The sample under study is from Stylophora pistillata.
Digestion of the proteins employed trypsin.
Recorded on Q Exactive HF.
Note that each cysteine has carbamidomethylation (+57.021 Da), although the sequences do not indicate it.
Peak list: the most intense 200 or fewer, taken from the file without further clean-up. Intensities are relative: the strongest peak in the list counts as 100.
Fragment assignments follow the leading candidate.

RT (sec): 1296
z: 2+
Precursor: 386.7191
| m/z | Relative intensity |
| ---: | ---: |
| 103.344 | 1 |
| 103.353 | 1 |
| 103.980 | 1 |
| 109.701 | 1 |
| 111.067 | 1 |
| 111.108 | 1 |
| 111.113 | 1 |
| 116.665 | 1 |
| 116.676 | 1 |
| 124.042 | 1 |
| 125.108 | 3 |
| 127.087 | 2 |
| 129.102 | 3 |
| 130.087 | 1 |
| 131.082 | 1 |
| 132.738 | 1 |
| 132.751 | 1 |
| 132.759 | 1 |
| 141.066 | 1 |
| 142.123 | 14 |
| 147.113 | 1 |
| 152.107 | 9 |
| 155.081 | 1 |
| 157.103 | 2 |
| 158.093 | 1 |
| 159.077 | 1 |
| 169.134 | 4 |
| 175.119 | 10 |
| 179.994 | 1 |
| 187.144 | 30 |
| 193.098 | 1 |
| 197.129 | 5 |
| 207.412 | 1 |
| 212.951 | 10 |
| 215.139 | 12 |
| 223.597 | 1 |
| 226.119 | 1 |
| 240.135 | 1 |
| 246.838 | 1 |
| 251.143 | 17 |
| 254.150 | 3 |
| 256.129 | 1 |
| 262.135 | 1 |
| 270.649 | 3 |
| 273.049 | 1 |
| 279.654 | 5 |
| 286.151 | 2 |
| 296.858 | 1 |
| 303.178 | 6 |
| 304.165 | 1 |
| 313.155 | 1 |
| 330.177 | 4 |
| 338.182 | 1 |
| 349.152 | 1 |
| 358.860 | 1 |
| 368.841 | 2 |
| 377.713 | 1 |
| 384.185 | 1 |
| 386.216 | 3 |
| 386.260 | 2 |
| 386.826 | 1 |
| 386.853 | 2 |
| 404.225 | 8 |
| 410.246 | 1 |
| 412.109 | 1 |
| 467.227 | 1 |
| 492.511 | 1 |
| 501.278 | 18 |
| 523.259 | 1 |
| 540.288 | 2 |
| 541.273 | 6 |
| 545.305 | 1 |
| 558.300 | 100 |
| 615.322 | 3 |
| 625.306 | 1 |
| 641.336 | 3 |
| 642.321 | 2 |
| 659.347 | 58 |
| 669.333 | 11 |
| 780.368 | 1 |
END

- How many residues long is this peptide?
  Residues: 7.

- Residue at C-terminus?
  Arginine, symbol R.

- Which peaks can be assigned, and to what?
  m/z 175.119: y1
m/z 303.178: y2
m/z 404.225: y3
m/z 501.278: y4
m/z 251.143: y4 2+
m/z 558.300: y5
m/z 279.654: y5 2+
m/z 659.347: y6
m/z 330.177: y6 2+
m/z 215.139: b2
m/z 158.093: y1-NH3
m/z 286.151: y2-NH3
m/z 386.216: y3-H2O
m/z 540.288: y5-H2O
m/z 541.273: y5-NH3
m/z 270.649: y5-H2O 2+
m/z 641.336: y6-H2O
m/z 642.321: y6-NH3
m/z 197.129: b2-H2O
m/z 254.150: b3-H2O
m/z 187.144: a2
m/z 377.713: prec-H2O 2+
m/z 127.087: GP-CO internal
m/z 131.082: TG-CO internal
m/z 141.066: TG-H2O internal
m/z 155.081: GP internal
m/z 159.077: TG internal
m/z 256.129: TGP internal
m/z 384.185: GPTQ internal

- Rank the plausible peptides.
  LTGPTQR
Assignment confidence: 99%
Also possible: none close

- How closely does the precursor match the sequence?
  Referenced to the computed m/z of 386.7192, the error is -0.3 ppm.

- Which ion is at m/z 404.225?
  For m/z 404.225, the assignment is y3: the last 3 residues (TQR), charge 1+.